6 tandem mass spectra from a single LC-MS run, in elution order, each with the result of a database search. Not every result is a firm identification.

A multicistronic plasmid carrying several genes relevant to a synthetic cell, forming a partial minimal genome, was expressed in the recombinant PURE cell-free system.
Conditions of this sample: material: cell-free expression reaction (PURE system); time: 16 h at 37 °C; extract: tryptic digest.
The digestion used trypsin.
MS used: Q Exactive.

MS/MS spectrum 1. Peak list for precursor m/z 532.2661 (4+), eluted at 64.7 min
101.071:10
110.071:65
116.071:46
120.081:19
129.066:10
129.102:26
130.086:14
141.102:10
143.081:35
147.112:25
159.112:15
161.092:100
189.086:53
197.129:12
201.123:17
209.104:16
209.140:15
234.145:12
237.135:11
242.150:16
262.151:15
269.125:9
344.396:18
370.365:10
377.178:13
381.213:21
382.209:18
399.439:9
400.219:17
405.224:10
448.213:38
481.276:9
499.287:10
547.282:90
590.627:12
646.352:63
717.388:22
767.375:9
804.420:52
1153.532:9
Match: TSPAHVTGINRPHDFDFSK (0.90)
Interpreted peaks:
110.071 immonium H
120.081 immonium F
129.102 y1-H2O
130.086 y1-NH3
147.112 y1
161.092 a2
189.086 b2
234.145 y2
381.213 y3
405.224 internal-PAHV
590.627 y15^3+
767.375 y13^2+

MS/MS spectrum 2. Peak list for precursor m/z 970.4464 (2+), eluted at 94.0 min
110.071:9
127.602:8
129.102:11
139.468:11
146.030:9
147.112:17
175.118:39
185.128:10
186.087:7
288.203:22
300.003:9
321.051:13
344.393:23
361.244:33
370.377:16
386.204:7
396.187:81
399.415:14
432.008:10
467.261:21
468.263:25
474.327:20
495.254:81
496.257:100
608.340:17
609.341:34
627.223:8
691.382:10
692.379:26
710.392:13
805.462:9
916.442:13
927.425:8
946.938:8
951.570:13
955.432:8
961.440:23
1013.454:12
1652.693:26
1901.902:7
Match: AIMASDLGLNPNSAGSDIR and a calcium ion in place of two protons (+37.947 Da), position not fixed by the fragments (0.40)
Interpreted peaks:
175.118 y1
185.128 b2
288.203 y2
386.204 y3-NH3
627.223 b6
916.442 y9
961.440 prec-H2O^2+
1013.454 y10-NH3
1652.693 b17

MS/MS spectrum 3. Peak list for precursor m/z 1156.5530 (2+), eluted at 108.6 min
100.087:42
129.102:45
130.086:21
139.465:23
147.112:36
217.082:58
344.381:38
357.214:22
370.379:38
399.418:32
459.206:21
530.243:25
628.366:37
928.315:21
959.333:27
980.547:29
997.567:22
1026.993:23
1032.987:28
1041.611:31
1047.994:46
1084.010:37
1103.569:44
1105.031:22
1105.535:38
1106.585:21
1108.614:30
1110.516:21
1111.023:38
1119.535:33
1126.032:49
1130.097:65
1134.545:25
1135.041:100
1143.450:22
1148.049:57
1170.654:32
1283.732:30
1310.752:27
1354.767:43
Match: SELEAFEVALENVRPTVEVK + an iron(III) ion in place of three protons (+52.911 Da) (site open) (0.40)
Interpreted peaks:
129.102 y1-H2O
130.086 y1-NH3
147.112 y1
217.082 b2
357.214 y3-H2O
459.206 b4
530.243 b5
1041.611 y9
1148.049 prec-NH3^2+
1170.654 y10
1283.732 y11
1354.767 y12

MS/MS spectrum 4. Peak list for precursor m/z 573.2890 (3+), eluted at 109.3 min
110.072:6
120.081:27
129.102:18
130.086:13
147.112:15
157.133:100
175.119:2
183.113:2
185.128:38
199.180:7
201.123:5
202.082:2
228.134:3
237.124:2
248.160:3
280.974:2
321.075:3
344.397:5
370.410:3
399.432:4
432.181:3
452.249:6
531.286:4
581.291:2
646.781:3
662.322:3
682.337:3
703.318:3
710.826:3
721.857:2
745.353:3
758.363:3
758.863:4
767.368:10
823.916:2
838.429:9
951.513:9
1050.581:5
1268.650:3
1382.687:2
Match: unassigned

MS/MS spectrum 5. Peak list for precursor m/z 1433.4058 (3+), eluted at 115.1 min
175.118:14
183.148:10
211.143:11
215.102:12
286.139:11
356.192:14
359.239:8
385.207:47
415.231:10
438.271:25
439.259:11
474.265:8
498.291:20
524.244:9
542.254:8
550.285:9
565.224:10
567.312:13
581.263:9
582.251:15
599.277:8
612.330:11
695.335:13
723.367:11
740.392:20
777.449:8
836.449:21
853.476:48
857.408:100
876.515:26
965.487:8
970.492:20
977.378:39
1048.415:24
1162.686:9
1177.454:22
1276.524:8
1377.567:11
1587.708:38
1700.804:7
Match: DVAVLNQLPLVQPEIVPVGATIDDTLPITVEAPEAC[Glutathione]PR (0.35)
Interpreted peaks:
175.118 y1
183.148 internal-LP-CO
211.143 internal-LP
215.102 b2
286.139 b3
356.192 internal-LNQ
385.207 b4
438.271 internal-PLVQ
498.291 b5
612.330 b6
723.367 b7-NH3
740.392 b7
836.449 b8-NH3
853.476 b8
977.378 y6
1048.415 y7
1162.686 b11
1177.454 y8
1276.524 y9
1377.567 y10
1587.708 y12
1700.804 y13

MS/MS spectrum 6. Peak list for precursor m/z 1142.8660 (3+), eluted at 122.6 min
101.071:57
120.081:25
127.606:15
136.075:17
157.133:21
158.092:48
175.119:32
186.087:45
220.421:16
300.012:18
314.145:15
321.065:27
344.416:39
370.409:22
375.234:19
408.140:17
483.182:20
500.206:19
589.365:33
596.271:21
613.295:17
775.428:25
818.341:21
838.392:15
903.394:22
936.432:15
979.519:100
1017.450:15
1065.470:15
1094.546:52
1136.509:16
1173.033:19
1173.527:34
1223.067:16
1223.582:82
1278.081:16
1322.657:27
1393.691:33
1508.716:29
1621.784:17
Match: NAQGELEIQVGDEVDVALDAVEDGFGETLLSR with a calcium ion in place of two protons (+37.947 Da) (unlocalised) (0.90)
Interpreted peaks:
101.071 immonium Q
120.081 immonium F
158.092 a2
175.119 y1
186.087 b2
314.145 b3
375.234 y3
483.182 b5-NH3
500.206 b5
589.365 y5
596.271 b6-NH3
613.295 b6
775.428 y7
838.392 b8-NH3
979.519 y9
1094.546 y10
1173.033 y22^2+
1173.527 y22^2+ iso1
1223.582 y11
1278.081 y24-NH3^2+
1322.657 y12
1393.691 y13
1508.716 y14